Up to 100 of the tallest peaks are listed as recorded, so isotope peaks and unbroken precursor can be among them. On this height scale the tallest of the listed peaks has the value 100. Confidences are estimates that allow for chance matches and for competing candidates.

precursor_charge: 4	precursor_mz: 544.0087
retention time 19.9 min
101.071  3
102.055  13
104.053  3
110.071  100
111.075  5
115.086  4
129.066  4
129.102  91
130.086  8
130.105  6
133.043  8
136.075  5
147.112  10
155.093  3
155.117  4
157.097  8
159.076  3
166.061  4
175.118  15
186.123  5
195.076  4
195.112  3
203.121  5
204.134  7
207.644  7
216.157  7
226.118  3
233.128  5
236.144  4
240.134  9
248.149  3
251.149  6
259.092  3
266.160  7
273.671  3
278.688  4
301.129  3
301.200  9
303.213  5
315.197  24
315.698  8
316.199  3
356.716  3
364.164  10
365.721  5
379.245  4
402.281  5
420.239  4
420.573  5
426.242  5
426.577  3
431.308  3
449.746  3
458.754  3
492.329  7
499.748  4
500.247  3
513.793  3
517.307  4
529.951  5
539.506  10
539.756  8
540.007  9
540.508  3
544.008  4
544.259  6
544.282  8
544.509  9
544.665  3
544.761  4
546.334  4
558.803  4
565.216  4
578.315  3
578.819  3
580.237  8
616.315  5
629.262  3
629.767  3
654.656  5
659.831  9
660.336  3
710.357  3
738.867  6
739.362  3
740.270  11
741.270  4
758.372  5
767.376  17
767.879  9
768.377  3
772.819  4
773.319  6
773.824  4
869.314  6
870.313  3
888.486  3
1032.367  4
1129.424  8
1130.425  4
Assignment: HKIIHTGEKPYEC(cam)SEC(cam)GK
Confidence: very high
Formula: C92H145N27O30S2
Error: -1.6 ppm
From protein: Zinc finger protein with KRAB and SCAN domains 1 (ZKSCAN1, P17029)
Location: 395-412
Order taken from the database: H1-K2, G7-E8, S14-E15
Fragment matches:
| m/z | ion |
|---|---|
| 102.055 | imm E |
| 110.071 | imm H |
| 111.075 | imm H M+1 |
| 129.102 | y(1)-H2O |
| 130.086 | y(1)-NH3 |
| 130.105 | y(1)-H2O M+1 |
| 133.043 | imm C(cam) |
| 136.075 | imm Y |
| 147.112 | y(1) |
| 159.076 | internal TG |
| 186.123 | y(2)-H2O |
| 204.134 | y(2) |
| 248.149 | b(2)-H2O |
| 251.149 | internal IH |
| 266.160 | b(2) |
| 315.197 | b(5)^2+ |
| 315.698 | b(5)^2+ M+1 |
| 316.199 | b(5)^2+ M+2 |
| 356.716 | b(6)-H2O^2+ |
| 364.164 | y(3) |
| 365.721 | b(6)^2+ |
| 379.245 | b(3) |
| 449.746 | b(8)-H2O^2+ |
| 458.754 | b(8)^2+ |
| 492.329 | b(4) |
| 513.793 | b(9)-H2O^2+ |
| 539.506 | precursor-H2O^4+ |
| 539.756 | precursor-NH3^4+ |
| 540.007 | precursor-NH3^4+ M+1 |
| 544.008 | precursor^4+ |
| 544.259 | precursor^4+ M+1 |
| 544.509 | precursor^4+ M+2 |
| 544.761 | precursor^4+ M+3 |
| 565.216 | y(9)^2+ |
| 580.237 | y(5) |
| 629.262 | y(10)^2+ |
| 629.767 | y(10)^2+ M+1 |
| 740.270 | y(6) |
| 741.270 | y(6) M+1 |
| 772.819 | y(13)^2+ |
| 773.319 | y(13)^2+ M+1 |
| 773.824 | y(13)^2+ M+2 |
| 869.314 | y(7) |
| 870.313 | y(7) M+1 |
| 1032.367 | y(8) |
| 1129.424 | y(9) |
| 1130.425 | y(9) M+1 |

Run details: This sample is of Homo sapiens origin. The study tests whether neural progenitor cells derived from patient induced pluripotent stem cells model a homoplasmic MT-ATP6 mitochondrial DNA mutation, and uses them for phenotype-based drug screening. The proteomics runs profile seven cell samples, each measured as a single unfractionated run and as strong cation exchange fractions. Sample conditions: method: strong cation exchange fractionation; extract: strong cation exchange peptide fraction; fraction: SCX fraction X. The digest was prepared with trypsin. Fragmentation method: HCD.